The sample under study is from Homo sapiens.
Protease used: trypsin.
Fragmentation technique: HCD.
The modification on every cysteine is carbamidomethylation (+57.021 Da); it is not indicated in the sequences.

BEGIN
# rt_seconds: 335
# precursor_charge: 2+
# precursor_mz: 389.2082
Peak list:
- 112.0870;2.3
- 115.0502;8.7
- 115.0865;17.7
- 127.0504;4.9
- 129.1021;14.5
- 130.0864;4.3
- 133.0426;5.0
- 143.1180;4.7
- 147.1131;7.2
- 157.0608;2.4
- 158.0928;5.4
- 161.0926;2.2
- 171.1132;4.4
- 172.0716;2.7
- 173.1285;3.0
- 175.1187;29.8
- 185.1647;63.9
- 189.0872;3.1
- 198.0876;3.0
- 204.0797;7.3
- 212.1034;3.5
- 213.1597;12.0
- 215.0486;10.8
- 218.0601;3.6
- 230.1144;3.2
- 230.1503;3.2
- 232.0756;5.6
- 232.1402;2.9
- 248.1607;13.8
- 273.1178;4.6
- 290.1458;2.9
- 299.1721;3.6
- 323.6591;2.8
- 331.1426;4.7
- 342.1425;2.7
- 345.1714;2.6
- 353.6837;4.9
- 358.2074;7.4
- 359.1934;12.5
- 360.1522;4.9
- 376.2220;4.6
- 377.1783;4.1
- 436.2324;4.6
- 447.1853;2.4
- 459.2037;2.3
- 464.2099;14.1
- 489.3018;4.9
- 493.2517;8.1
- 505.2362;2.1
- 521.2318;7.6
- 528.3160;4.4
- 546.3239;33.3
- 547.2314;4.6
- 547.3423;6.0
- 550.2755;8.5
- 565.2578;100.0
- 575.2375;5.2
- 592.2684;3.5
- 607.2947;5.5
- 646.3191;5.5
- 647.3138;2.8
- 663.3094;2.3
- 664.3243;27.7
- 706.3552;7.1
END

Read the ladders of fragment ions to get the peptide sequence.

Precursor at m/z 389.2082 and 2+, hence neutral mass 776.402 Da.

The y ladder begins at 19.018 (water plus a proton) and is read from the C-terminus:
y1 175.1187: +156.1009 = R
y2 290.1458: +115.0271 = D
y3 377.1783: +87.0325 = S
y4 464.2099: +87.0316 = S
y5 565.2578: +101.0479 = T
y6 664.3243: +99.0665 = V
MH+ minus the last y ion: 113.08 = L/I

The match is the peptide IVTSSDR. Its calculated mass is 776.403 Da. These steps cannot tell L from I.

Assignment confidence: near certain
Annotation: {"R-NH3 immonium": 112.0870, "y1-NH3": 158.0928, "TS-CO internal": 161.0926, "y1": 175.1187, "a2": 185.1647, "TS internal": 189.0872, "b2": 213.1597, "y2-NH3": 273.1178, "y2": 290.1458, "y6-H2O^2": 323.6591, "y3-NH3": 360.1522, "y3": 377.1783, "y4-NH3": 447.1853, "y4": 464.2099, "y5": 565.2578, "y6-H2O": 646.3191, "y6": 664.3243}